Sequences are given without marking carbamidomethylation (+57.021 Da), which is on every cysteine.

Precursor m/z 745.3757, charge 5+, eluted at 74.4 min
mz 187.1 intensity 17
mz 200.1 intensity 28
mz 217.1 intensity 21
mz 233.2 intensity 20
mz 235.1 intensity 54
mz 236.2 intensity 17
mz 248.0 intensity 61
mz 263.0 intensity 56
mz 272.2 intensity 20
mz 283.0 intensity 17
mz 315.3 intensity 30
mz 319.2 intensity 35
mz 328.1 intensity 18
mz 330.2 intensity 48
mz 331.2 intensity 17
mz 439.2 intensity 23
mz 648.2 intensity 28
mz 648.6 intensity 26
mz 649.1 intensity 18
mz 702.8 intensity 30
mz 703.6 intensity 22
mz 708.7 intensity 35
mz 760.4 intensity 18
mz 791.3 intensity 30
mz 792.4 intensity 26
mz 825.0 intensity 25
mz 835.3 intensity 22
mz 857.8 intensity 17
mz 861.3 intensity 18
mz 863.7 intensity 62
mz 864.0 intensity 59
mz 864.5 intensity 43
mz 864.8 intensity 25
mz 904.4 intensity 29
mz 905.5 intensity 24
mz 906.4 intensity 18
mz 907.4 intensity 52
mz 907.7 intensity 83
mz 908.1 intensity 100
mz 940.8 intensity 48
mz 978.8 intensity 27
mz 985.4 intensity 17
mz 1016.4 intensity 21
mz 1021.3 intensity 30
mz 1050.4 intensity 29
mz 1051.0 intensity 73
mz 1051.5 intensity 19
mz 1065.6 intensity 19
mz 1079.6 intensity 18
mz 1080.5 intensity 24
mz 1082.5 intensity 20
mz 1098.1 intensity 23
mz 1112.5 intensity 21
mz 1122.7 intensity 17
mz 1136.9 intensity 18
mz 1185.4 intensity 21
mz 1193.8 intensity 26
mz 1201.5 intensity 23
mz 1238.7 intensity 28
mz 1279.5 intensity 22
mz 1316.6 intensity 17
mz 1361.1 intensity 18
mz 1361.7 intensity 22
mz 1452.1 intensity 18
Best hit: AKDFLTDLVMSEVDRCGEHDVLIFRENTIATK
Estimated probability: 99%
Runners-up: n/a
Modified residues: only the fixed ones
Elemental formula: C161H260N44O53S2
Precursor error: -0.6 ppm
Protein: Ras GTPase-activating protein nGAP (RASAL2, Q9UJF2)
Location: 345-376
Protein's organism: Homo sapiens
Residues the ladder does not order: A1-K2, D3-L5, T6-D7, S11-D14, R15-H19, D20-I23, F24-T28, T31-K32
Identified fragments: 248.0 y2 +TK, 319.2 y3 +A, 1079.6 y9, 760.4 y13++, 1080.5 y18++, 863.7 y22+++, 1361.1 y23++ +M, 907.7 y23+++, 1050.4 y27+++, 200.1 b2 +AK, 791.3 b7, 904.4 b8 +L, 1098.1 b28+++, 985.4 b9-H2O, 940.8 b16++ or y24+++

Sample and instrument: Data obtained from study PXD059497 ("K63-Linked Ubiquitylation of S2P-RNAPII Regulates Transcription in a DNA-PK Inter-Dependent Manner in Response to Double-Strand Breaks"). Sample origin: Homo sapiens. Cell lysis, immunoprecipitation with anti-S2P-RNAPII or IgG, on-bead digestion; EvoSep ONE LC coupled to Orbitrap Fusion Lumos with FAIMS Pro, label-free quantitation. Recorded for this sample: strain: U2OS; material: cell lysate immunoprecipitate; treatment: neocarzinostatin; time: 2 h; antibody: control IgG; extract: immunoprecipitation, on-bead digestion. Digestion of the proteins employed trypsin. These are HCD spectra acquired on Orbitrap Fusion Lumos. Expect fragment mass errors of up to 0.5 m/z.